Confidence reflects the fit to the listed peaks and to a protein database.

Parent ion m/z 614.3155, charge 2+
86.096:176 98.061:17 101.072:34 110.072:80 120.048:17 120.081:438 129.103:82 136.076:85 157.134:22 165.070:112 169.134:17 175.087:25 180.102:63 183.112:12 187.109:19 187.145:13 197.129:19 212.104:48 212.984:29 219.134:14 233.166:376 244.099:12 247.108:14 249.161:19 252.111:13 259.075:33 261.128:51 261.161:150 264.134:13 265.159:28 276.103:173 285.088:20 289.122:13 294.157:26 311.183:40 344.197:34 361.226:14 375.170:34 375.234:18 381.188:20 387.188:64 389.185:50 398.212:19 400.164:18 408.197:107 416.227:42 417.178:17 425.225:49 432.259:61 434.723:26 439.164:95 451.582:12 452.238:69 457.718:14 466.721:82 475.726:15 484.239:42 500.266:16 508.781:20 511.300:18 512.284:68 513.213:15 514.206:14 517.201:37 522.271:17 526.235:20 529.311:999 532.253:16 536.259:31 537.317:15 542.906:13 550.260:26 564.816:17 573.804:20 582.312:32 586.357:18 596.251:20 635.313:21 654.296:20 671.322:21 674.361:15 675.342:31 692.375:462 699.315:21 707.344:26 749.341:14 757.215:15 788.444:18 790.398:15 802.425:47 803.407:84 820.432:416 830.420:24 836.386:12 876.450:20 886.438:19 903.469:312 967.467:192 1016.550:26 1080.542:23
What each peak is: [(219.134, "y2 +SL"), (375.234, "y3 +R"), (432.259, "y4 +G"), (529.311, "y5 +P"), (265.159, "y5²⁺"), (692.375, "y6 +Y"), (820.432, "y7 +Q"), (967.467, "y8 +M(+15.99)"), (484.239, "y8²⁺"), (1080.542, "y9 +L"), (261.161, "b2 +FL"), (408.197, "b3 +M(+15.99)"), (536.259, "b4 +Q"), (699.315, "b5 +Y"), (511.300, "y5-H2O"), (512.284, "y5-NH3"), (674.361, "y6-H2O"), (675.342, "y6-NH3"), (802.425, "y7-H2O"), (803.407, "y7-NH3"), (903.469, "y8-CH4SO"), (452.238, "y8-CH4SO²⁺"), (475.726, "y8-NH3²⁺"), (1016.550, "y9-CH4SO"), (344.197, "b3-CH4SO"), (233.166, "a2"), (671.322, "a5"), (582.312, "precursor-CH4SO²⁺"), (261.128, "internal LM(+15.99)"), (276.103, "internal M(+15.99)Q"), (311.183, "internal PGR"), (389.185, "internal LM(+15.99)Q"), (439.164, "internal M(+15.99)QY"), (86.096, "imm. L/I"), (101.072, "imm. Q"), (120.081, "imm. F"), (136.076, "imm. Y")]
Top hit: FLM(+15.99)QYPGRSL (99%)
Mods: oxidation on M3
Molecular formula: C56H86N14O15S
Calculated mass: 1226.6118 Da
Precursor error: +3.8 ppm
Bonds covered: 8 of 9
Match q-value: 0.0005
Protein: ATP-dependent RNA helicase DDX24 (DDX24, Q9GZR7)
Taxon: Homo sapiens
Neutral mass: 1226.616 Da

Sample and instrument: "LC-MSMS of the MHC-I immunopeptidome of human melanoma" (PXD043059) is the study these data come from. The material is from Homo sapiens. Sample details: extract: MHC class I immunoprecipitated peptides. The peptides went into the measurement without being digested by a protease. Data acquired on orbitrap.